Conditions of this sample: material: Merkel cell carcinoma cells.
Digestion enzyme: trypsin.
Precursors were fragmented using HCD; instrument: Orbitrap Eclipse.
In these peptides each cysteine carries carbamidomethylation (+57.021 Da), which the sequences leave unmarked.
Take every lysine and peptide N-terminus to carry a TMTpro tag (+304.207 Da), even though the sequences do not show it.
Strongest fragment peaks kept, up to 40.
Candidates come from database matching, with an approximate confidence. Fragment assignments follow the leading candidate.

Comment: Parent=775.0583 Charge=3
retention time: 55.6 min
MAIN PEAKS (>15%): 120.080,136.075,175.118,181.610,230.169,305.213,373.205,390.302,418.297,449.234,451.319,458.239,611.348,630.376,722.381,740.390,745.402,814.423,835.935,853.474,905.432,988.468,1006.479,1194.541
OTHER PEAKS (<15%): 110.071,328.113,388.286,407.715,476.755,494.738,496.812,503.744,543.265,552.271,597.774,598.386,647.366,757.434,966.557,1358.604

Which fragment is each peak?
451.319 is y1 | 611.348 is y2 | 740.390 is y3 | 853.474 is y4 | 966.557 is y5 | 418.297 is b1 | 630.376 is b3 | 745.402 is b4 | 905.432 is b5 | 1006.479 is b6 | 1194.541 is b8 | 722.381 is y3-H2O | 988.468 is b6-H2O | 390.302 is a1 | 328.113 is int(PDD) | 136.075 is imm Y | 305.213 is whole tag

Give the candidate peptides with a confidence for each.
LPDDCTMGYIIECK
Match confidence: high

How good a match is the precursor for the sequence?
Error in ppm: -1.0 (calculated m/z 775.0591).